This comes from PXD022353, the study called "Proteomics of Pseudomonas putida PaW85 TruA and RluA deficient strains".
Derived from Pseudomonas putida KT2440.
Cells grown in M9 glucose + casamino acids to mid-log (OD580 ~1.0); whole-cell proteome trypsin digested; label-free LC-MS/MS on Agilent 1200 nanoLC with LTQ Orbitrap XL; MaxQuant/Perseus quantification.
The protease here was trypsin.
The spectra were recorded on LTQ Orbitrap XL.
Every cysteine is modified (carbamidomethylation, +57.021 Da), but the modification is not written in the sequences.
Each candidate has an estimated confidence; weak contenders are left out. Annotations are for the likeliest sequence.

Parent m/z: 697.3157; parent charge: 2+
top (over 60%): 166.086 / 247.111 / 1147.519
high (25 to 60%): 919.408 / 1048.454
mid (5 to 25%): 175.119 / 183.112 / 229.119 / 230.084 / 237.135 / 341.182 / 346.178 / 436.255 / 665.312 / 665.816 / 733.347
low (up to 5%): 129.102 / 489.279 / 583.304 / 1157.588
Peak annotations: 175.12 = y1, 489.28 = y4, 733.35 = y6, 919.41 = y8, 1048.45 = y9, 1147.52 = y10, 247.11 = b2, 346.18 = b3, 183.11 = b2-CH4SO, 665.31 = precursor-CH4SO(2+), 229.12 = int. VE, 665.82 = precursor-CH4SO(2+) iso1
Call: VM(+15.99)VEGEDESQVR
ID confidence: 98%
Alternatives: none found
Modified residues: oxidation on M2; Calculated monoisotopic mass: 1392.6191 Da; Mass error: -1.6 ppm; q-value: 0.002; Neutral mass: 1392.617 Da; Stretches of unproven order: V1-M2, G5-E6, D7-E8, S9-V11